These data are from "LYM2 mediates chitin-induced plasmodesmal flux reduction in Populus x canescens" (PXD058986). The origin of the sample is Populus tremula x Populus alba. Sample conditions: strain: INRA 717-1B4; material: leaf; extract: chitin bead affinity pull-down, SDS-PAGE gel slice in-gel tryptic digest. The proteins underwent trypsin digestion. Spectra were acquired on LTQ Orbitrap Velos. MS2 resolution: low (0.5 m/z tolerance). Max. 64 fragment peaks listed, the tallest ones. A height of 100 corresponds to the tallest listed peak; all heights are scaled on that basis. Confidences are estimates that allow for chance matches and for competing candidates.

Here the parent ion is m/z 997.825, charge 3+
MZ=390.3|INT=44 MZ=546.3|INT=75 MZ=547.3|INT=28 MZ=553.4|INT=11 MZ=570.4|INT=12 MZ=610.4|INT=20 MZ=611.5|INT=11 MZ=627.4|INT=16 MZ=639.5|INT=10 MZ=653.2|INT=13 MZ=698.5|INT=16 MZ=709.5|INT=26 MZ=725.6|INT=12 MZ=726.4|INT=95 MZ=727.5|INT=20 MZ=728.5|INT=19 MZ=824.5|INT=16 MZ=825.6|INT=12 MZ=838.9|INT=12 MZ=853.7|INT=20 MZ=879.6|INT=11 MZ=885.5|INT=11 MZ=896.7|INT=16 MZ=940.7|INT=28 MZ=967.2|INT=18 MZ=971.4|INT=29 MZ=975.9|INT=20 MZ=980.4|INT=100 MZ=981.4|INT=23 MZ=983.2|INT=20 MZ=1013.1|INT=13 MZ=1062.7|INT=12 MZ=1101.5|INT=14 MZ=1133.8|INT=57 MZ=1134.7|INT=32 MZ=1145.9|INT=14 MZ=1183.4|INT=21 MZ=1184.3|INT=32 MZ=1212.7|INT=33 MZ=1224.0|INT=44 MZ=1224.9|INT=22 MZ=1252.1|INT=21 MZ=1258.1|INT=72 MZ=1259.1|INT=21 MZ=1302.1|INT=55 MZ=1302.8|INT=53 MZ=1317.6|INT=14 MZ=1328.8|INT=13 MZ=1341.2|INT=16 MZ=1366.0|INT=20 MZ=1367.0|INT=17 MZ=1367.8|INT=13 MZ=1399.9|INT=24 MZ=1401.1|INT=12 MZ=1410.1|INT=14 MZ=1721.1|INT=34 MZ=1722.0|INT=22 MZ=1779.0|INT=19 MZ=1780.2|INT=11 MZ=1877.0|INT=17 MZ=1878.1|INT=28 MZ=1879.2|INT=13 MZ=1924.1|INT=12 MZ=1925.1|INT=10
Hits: {"(cam)-AIAGEAGVPFFSISGSEFVEM(ox)FVGVGASR": 0.35}
Measured neutral mass: 2990.453 Da
Interpreted peaks: 390.3 y4, 546.3 y6, 1133.8 y21++, 1183.4 y22++, 570.4 b6, 726.4 b8, 1317.6 b13, 1924.1 b19, 1224.0 b23++, 1252.1 b24++, 1302.1 b25++, 1366.0 b27++, 885.5 y17-H2O++, 698.5 a8, 627.4 b7 or y7-H2O, 547.3 y6 M+1, 727.5 b8 M+1, 1925.1 b19 M+1